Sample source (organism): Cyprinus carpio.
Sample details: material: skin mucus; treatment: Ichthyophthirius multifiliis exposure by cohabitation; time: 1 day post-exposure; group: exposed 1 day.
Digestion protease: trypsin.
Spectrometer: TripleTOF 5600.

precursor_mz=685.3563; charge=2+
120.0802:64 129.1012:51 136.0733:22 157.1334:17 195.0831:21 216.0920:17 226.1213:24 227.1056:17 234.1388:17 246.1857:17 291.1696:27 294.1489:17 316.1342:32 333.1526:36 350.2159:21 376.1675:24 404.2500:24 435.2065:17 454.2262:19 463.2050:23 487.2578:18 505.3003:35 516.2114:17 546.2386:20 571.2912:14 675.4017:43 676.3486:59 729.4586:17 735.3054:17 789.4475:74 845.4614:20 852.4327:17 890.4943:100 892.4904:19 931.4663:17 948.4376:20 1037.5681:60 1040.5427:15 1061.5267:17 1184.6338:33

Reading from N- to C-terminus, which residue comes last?
K, lysine.

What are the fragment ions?
y3 +GSK	291.17
y4 +L	404.25
y5 +T	505.30
y7 +GL	675.40
y8 +N	789.45
y9 +T	890.49
y10 +F	1037.57
y11 +F	1184.63
b3 +QGF	333.15
y1-H2O	129.10
b3-NH3	316.13
b4-NH3	463.21
b7-NH3	735.31
b10-H2O	1061.53
precursor-H2O^2+	676.35
imm. F	120.08

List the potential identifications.
QGFFTNGLTLGSK - 99%

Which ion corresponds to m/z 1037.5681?
The peak at m/z 1037.5681 is y10: the last 10 residues (FTNGLTLGSK), charge 1+.